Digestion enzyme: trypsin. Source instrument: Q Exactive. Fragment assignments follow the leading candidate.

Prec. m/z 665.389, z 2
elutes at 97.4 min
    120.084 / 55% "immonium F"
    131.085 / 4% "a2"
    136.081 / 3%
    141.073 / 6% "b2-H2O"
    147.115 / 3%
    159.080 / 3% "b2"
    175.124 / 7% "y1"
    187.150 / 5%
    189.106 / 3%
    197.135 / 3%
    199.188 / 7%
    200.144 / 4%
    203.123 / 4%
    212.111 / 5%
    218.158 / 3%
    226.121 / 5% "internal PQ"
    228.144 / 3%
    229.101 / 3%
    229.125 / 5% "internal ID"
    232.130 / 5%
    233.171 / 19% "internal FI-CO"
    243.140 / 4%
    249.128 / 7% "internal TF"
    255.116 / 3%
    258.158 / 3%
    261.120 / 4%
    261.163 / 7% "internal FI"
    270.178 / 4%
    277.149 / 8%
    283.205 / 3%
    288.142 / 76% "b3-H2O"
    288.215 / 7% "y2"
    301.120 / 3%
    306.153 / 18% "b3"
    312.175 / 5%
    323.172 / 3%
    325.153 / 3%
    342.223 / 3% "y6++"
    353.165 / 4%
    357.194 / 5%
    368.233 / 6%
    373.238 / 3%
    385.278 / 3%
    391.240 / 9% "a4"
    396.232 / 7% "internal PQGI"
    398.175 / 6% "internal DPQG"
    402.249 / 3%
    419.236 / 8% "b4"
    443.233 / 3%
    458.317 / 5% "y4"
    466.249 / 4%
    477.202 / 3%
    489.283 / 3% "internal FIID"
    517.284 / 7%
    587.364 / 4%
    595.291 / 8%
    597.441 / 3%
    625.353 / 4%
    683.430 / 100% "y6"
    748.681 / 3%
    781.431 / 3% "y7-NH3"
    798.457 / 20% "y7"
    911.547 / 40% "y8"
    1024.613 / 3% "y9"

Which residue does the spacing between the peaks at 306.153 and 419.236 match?
The observed gap, 113.083, agrees with the residue mass of leucine or isoleucine (L/I), 113.084.

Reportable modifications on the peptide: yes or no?
Negative.

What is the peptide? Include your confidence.
- GTFIIDPQGIIR, high, 99%

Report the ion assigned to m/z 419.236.
For m/z 419.236, the assignment is b4: the first 4 residues (GTFI), charge 1+.